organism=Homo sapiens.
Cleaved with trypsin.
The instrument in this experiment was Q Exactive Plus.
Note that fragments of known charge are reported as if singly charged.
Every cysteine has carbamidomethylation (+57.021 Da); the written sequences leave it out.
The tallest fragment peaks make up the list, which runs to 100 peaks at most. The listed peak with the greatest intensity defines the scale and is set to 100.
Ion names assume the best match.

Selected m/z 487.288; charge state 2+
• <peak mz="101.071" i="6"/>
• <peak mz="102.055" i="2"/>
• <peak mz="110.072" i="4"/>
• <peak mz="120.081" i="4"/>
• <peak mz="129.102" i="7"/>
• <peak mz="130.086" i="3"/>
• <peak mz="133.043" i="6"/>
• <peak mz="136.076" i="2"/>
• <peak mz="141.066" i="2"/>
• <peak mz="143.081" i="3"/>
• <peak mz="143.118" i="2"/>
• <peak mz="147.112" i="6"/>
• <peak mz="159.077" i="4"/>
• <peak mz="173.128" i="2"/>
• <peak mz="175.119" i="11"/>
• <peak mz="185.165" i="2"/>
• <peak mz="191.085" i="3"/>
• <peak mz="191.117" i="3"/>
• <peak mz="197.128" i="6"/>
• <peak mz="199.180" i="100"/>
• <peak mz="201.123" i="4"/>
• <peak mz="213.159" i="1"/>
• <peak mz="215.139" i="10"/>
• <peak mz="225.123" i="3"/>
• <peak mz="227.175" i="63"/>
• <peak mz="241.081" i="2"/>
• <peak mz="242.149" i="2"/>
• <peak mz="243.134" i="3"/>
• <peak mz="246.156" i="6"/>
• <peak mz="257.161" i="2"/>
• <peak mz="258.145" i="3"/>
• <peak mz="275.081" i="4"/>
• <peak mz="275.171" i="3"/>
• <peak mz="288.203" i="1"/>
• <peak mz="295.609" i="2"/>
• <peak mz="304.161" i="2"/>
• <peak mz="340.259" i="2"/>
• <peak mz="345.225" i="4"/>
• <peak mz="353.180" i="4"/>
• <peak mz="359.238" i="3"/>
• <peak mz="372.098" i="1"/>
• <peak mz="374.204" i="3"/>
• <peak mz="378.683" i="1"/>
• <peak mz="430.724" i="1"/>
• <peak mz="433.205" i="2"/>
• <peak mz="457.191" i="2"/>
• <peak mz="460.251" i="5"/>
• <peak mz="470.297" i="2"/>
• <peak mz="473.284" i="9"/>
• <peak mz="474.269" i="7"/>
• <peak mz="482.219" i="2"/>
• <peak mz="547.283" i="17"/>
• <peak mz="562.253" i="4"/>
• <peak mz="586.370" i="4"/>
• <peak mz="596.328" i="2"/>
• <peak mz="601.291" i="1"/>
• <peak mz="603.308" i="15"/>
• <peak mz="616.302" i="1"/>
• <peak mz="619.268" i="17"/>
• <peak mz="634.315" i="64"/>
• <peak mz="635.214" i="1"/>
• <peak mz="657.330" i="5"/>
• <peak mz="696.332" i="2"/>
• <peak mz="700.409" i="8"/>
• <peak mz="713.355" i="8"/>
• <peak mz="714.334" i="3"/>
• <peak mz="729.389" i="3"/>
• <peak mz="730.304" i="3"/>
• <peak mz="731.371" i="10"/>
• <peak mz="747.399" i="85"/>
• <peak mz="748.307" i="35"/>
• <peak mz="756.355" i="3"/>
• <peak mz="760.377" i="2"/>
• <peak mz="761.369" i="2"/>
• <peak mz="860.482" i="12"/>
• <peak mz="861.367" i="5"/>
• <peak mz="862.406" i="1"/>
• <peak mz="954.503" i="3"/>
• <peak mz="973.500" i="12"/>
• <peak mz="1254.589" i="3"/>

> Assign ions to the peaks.
| m/z | ion |
|---|---|
| 101.071 | imm. Q |
| 129.102 | y1-18 |
| 130.086 | y1-17 |
| 147.112 | y1 |
| 173.128 | int IS-28 |
| 199.180 | a2 |
| 201.123 | int IS |
| 227.175 | b2 |
| 257.161 | y2-18 |
| 258.145 | y2-17 |
| 275.171 | y2 |
| 340.259 | b3 |
| 374.204 | y7^2+ |
| 460.251 | y4 |
| 547.283 | y5 |
| 616.302 | y6-18 |
| 634.315 | y6 |
| 729.389 | y7-18 |
| 747.399 | y7 |
| 860.482 | y8 |

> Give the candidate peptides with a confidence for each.
ILISSGQQK
Match probability: 99%

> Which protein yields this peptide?
A-kinase anchor protein 11 (AKAP11, Q9UKA4), residues 235 to 243.

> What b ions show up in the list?
b2 and b3.